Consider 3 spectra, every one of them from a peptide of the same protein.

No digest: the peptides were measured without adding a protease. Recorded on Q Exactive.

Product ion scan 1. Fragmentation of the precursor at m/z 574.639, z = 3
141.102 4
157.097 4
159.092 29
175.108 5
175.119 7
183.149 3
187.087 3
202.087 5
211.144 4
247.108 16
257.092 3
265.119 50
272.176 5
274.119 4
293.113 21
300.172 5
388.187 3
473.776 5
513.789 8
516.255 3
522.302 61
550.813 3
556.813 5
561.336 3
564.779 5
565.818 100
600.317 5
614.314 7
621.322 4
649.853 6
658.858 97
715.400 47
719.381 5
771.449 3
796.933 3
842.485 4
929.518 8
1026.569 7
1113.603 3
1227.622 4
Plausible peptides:
- EYLWSPSAARLVSSR, probability 0.99
Matched peaks:
imm. W	159.092
y1	175.119
a2	265.119
int LW-CO	272.176
int WS	274.119
b2	293.113
int LW	300.172
b3-H2O	388.187
y9²⁺	473.776
y10-NH3²⁺	513.789
y10²⁺	522.302
y11-H2O²⁺	556.813
y5	561.336
y11²⁺	565.818
y12-H2O²⁺	649.853
y12²⁺	658.858
y13²⁺	715.400
y7-NH3	771.449
y14²⁺	796.933
y8-NH3	842.485
y9-NH3	929.518
y10-NH3	1026.569
y11-NH3	1113.603

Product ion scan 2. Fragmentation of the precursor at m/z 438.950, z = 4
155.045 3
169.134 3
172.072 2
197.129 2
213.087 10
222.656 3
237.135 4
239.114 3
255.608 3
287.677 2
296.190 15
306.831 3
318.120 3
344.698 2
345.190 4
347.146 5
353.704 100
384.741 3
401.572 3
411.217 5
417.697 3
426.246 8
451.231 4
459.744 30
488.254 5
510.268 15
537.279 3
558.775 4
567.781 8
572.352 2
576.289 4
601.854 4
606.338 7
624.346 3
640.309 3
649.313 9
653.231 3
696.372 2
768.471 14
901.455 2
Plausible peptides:
- GNM(ox)HYDTPDIRRFD, probability 0.99
Matched peaks:
b2-NH3	155.045
b2	172.072
int PD	213.087
y7³⁺	306.831
y5-H2O²⁺	344.698
y5-NH3²⁺	345.190
y5²⁺	353.704
y6²⁺	411.217
y7-NH3²⁺	451.231
y7²⁺	459.744
y8²⁺	510.268
y9-H2O²⁺	558.775
y9²⁺	567.781
y4-NH3	576.289
y10-H2O²⁺	640.309
y10²⁺	649.313
y7-NH3	901.455

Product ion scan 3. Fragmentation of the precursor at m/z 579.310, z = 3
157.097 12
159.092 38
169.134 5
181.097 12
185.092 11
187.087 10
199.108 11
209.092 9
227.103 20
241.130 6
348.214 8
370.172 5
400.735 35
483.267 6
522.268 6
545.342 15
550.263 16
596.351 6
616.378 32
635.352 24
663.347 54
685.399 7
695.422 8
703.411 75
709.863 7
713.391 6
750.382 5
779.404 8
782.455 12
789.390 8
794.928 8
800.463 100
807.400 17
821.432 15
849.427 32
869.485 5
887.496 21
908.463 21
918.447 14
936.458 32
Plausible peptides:
- TREYLWSPSAARLVS, probability 0.99
Matched peaks:
int SP-CO	157.097
imm. W	159.092
int SP	185.092
b2-NH3	241.130
b3-NH3	370.172
y8²⁺	400.735
int PSAAR	483.267
a4	522.268
y5	545.342
b4	550.263
int PSAARL	596.351
y6	616.378
a5	635.352
b5	663.347
y7-H2O	685.399
y7	703.411
b12²⁺	709.863
y8-H2O	782.455
y8	800.463
a6	821.432
b6	849.427
y9-H2O	869.485
y9	887.496
a7	908.463
b7-H2O	918.447
b7	936.458

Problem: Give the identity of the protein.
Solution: Neuropilin-2 (Nrp2, O35375, Mus musculus).

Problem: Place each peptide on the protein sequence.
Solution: TREYLWSPSAARLVS (455-469), EYLWSPSAARLVSSR (457-471), GNMHYDTPDIRRFD (551-564).

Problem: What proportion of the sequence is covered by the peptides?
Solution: The peptides cover 31 of the 931 residues, i.e. 3%.